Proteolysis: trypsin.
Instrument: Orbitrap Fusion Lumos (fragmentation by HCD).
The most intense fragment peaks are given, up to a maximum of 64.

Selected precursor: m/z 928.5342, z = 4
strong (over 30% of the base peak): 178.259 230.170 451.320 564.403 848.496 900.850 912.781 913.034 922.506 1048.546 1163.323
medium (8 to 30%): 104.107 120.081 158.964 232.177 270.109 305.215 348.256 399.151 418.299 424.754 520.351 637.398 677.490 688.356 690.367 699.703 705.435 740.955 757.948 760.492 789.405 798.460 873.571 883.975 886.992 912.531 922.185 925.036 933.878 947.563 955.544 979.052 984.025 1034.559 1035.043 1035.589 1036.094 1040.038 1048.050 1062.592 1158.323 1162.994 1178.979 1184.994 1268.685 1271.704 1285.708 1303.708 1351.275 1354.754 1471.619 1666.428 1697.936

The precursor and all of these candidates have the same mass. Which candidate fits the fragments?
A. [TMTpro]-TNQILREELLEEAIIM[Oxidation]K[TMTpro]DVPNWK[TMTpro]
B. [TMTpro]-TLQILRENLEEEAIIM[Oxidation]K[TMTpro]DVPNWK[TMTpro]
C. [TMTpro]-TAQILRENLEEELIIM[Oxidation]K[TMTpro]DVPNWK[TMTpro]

Best fit: B
Count the b and y ions that match: 12 for A, 14 for B and 10 for C.

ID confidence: 98%
Peak annotations: 305.215 [whole tag]; 424.754 [y4 2+]; 451.320 [y1]; 637.398 [y2]; 757.948 [b10 2+]; 760.492 [b4]; 848.496 [y4]; 873.571 [b5]; 886.992 [b12 2+]; 912.531 [prec-CH4SO 4+]; 912.781 [prec-CH4SO 4+ M+1]; 913.034 [prec-CH4SO 4+ M+2]; 922.185 [b18 3+]; 922.506 [b13 2+]; 947.563 [y5]; 979.052 [b14 2+]; 1035.589 [b15 2+]; 1036.094 [b15 2+ M+1]; 1062.592 [y6]; 1268.685 [y16-NH3 2+]